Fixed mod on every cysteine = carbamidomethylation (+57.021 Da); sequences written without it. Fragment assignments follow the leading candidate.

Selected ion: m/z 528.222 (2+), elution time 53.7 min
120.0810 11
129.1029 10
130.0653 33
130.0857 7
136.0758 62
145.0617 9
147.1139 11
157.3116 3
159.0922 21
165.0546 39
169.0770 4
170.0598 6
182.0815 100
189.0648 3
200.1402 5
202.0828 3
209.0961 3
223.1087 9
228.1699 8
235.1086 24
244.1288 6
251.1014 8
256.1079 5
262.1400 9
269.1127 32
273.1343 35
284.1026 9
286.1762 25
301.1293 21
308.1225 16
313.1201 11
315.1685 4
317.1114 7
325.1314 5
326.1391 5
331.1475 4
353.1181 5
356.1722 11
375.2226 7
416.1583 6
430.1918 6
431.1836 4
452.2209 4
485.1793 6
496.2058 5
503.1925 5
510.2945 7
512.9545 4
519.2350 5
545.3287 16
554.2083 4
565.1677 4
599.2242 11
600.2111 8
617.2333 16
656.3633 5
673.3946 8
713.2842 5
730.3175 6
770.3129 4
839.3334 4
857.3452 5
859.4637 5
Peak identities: imm(Y) = 136.0758; int GS = 145.0617; imm(W) = 159.0922; y1 = 182.0815; int SN = 202.0828; y2-H2O = 251.1014; y2 = 269.1127; a2 = 273.1343; b2-NH3 = 284.1026; b2 = 301.1293; y3-H2O = 308.1225; int SNI = 315.1685; int DSN = 317.1114; y3 = 326.1391; b3 = 416.1583; int DSNI = 430.1918; b4-H2O = 485.1793; b4 = 503.1925; b5-H2O = 599.2242; b5-NH3 = 600.2111; b5 = 617.2333; b6-NH3 = 713.2842; b6 = 730.3175; b7-NH3 = 770.3129; b8-NH3 = 857.3452
First choice: NWDSNIGSY
Probability: 0.99
Modifications: none
Chemical formula: C46H62N12O17
Protein: DNA, SC102 (AO090102000079, Q2UB76)
Species: Aspergillus oryzae
Precursor neutral mass: 1054.429 Da
Cleavage: one end was not made by the enzyme
Residues whose order the peaks leave open: N1-W2

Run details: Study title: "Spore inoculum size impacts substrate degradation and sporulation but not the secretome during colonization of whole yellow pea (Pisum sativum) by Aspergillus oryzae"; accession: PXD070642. Species in the dataset: Lathyrus oleraceus and Aspergillus oryzae RIB40. Sample conditions: material: aqueous extract of colonized pea; time: 7 days; medium: whole yellow pea (solid-state fermentation). Digestion enzyme: trypsin. Instrument | Orbitrap Exploris 480.